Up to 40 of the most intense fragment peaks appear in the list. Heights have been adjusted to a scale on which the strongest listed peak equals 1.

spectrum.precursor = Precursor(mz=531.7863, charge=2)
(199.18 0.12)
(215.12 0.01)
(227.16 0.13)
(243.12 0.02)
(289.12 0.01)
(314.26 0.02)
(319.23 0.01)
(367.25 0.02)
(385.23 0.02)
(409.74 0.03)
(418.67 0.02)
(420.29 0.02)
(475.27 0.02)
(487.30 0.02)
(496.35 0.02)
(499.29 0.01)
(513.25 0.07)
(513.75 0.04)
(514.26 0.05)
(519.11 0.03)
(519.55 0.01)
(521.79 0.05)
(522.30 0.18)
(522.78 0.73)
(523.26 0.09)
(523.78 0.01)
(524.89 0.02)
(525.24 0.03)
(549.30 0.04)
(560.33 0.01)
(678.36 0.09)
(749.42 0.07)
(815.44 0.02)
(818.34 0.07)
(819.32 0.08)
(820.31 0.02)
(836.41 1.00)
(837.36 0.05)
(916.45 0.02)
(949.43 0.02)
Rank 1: LLSAEETATK
Conf.: firm
Modifications: none; Elemental formula: C45H79N11O18; Precursor error: -2.3 ppm; Matched intensity: 79%; Bond coverage: 9 of 9
Fragment assignments: 199.18 [a2], 227.16 [b2], 314.26 [b3], 319.23 [y3], 367.25 [b4-H2O], 409.74 [y8-H2O++], 420.29 [y4], 475.27 [y9++], 514.26 [b5], 522.78 [parent-H2O++], 549.30 [y5], 678.36 [y6], 749.42 [y7], 815.44 [b8], 818.34 [y8-H2O], 819.32 [y8-NH3], 820.31 [y8-NH3 isotope], 836.41 [y8], 837.36 [y8 isotope], 916.45 [b9], 949.43 [y9]

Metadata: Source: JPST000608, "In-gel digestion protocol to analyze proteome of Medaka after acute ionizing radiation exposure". Peptides were produced with trypsin as the protease. Fragment tolerance: 0.5 m/z.